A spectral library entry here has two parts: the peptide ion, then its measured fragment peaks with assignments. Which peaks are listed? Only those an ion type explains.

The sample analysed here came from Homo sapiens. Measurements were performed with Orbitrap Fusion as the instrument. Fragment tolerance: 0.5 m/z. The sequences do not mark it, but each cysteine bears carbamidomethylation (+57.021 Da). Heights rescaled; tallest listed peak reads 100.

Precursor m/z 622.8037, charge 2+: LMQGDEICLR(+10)
<pre>
167.04 -> 16 y1-H2O+
185.09 -> 69 y1+
217.09 -> 85 a2+
245.08 -> 32 b2+
298.15 -> 23 y2+
413.10 -> 17 b4-NH3+
440.20 -> 15 y3-H2O+
458.20 -> 47 y3+
571.28 -> 41 y4+
700.28 -> 56 y5+
701.23 -> 17 y5+ iso1
815.32 -> 20 y6+
872.34 -> 100 y7+
873.38 -> 43 y7+ iso1
982.41 -> 21 y8-H2O+
983.40 -> 41 y8-NH3+
984.44 -> 24 y8-NH3+ iso1
1000.47 -> 67 y8+
1001.39 -> 38 y8+ iso1
</pre>
Posterior probability: 0.99

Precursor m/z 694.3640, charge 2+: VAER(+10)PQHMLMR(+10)
<pre>
143.09 -> 12 a2+
167.05 -> 14 y1-H2O+
171.08 -> 17 b2+
185.10 -> 61 y1+
298.18 -> 13 y2-H2O+
316.14 -> 9 y2+
349.15 -> 9 y5++
414.62 -> 34 b7++
429.23 -> 7 y3+
448.22 -> 7 b4-H2O+
461.82 -> 18 y7++
466.20 -> 39 b4+
467.13 -> 10 b4+ iso1
480.42 -> 42 b8++
536.97 -> 24 b9++
544.85 -> 44 y8++
560.26 -> 11 y4+
602.47 -> 8 b10++
635.88 -> 18 y10-H2O++
644.99 -> 6 y10++
685.50 -> 86 p-H2O++
691.31 -> 13 b6+
697.30 -> 15 y5+
828.42 -> 19 b7+
829.37 -> 9 b7+ iso1
904.40 -> 10 y7-H2O+
922.40 -> 100 y7+
923.36 -> 46 y7+ iso1
931.36 -> 8 a8+
959.42 -> 14 b8+
960.32 -> 8 b8+ iso1
1072.51 -> 14 b9+
1175.52 -> 26 a10+
1203.49 -> 27 b10+
1204.50 -> 17 b10+ iso1
</pre>
Posterior probability: 0.99

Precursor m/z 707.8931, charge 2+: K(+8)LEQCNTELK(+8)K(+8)
<pre>
137.06 -> 100 y1-H2O+
155.05 -> 21 y1+
250.20 -> 13 b2+
291.23 -> 20 y2+
379.18 -> 15 b3+
391.30 -> 12 b6++
553.70 -> 35 b9-H2O++
699.01 -> 14 p-H2O++
882.38 -> 19 b7+
994.49 -> 12 b8-NH3+
1011.40 -> 19 b8+
1124.57 -> 20 b9+
1148.55 -> 12 y9-NH3+
1165.56 -> 36 y9+
1260.55 -> 13 b10+
</pre>
Posterior probability: 0.99

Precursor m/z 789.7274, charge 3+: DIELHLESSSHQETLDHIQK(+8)
<pre>
201.13 -> 100 a2+
229.10 -> 50 b2+
265.16 -> 29 y2-H2O+
266.14 -> 44 y2-NH3+
283.17 -> 27 y2+
358.15 -> 41 b3+
359.13 -> 15 b3+ iso1
396.28 -> 13 y3+
533.34 -> 31 y4+
580.31 -> 19 a5+
608.26 -> 24 b5+
648.42 -> 17 y5+
670.85 -> 14 y17+++
721.41 -> 18 b6+
753.51 -> 15 b13++
759.44 -> 13 y13++
783.67 -> 15 p-H2O+++
850.40 -> 15 b7+
862.45 -> 22 y7+
880.61 -> 31 y15++
918.11 -> 37 b16++
986.51 -> 21 b17++
991.48 -> 23 y8+
992.51 -> 16 y8+ iso1
1119.52 -> 13 y9+
</pre>
Posterior probability: 0.99

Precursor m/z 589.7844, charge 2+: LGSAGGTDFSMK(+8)
<pre>
120.09 -> 13 imm(F)
137.06 -> 23 y1-H2O+
143.11 -> 15 a2+
155.12 -> 17 y1+
171.10 -> 48 b2+
230.13 -> 5 a3+
240.10 -> 28 b3-H2O+
258.13 -> 24 b3+
286.14 -> 14 y2+
311.16 -> 9 b4-H2O+
373.19 -> 30 y3+
502.20 -> 4 y4-H2O+
520.25 -> 34 y4+
521.22 -> 7 y4+ iso1
524.28 -> 9 y11-H2O++
635.26 -> 13 y5+
636.22 -> 5 y5+ iso1
736.31 -> 11 y6+
793.41 -> 31 y7+
794.34 -> 11 y7+ iso1
832.33 -> 11 y8-H2O+
850.36 -> 100 y8+
851.36 -> 46 y8+ iso1
921.39 -> 27 y9+
922.34 -> 14 y9+ iso1
1008.43 -> 20 y10+
1009.41 -> 10 y10+ iso1
1047.43 -> 8 y11-H2O+
1065.48 -> 42 y11+
1066.46 -> 24 y11+ iso1
</pre>
Posterior probability: 0.99